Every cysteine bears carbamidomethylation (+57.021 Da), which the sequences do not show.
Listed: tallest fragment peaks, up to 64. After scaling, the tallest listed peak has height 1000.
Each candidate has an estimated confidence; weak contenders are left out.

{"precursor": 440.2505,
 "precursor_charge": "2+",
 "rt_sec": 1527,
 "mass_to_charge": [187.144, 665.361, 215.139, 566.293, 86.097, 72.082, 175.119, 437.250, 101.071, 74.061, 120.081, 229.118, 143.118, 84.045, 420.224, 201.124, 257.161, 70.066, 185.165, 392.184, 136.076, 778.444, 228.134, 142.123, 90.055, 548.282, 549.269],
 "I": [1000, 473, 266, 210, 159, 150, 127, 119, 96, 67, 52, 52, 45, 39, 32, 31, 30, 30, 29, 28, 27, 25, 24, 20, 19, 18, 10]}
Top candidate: TLVEYVR
Confidence: confident
Other contenders: none found
Modifications: none
Monoisotopic mass: 878.4862 Da
Matched intensity: 90%
Bond coverage: 5 of 6
Source protein: Probable cytosol aminopeptidase (pepA, Q1D2K4)
Location: 495-501
Observed mass: 878.486 Da
Identified fragments: {"175.119": "y1+ +R", "437.250": "y3+ +YV", "566.293": "y4+ +E", "665.361": "y5+ +V", "778.444": "y6+ +L", "215.139": "b2+ +TL", "257.161": "y2-NH3+", "420.224": "y3-NH3+", "548.282": "y4-H2O+", "549.269": "y4-NH3+", "74.061": "a1+", "187.144": "a2+", "201.124": "internal VE-CO", "229.118": "internal VE", "392.184": "internal VEY", "72.082": "imm V", "84.045": "imm E-H2O", "86.097": "imm L/I", "136.076": "imm Y"}

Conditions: Taxonomy: Myxococcus xanthus DK 1622. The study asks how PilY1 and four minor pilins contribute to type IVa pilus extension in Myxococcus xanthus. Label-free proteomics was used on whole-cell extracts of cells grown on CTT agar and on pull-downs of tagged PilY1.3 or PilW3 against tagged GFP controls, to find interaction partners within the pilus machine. Experimental condition: strain: DK1622 derivative. Protein digestion was performed with trypsin. Spectra were acquired on Q Exactive.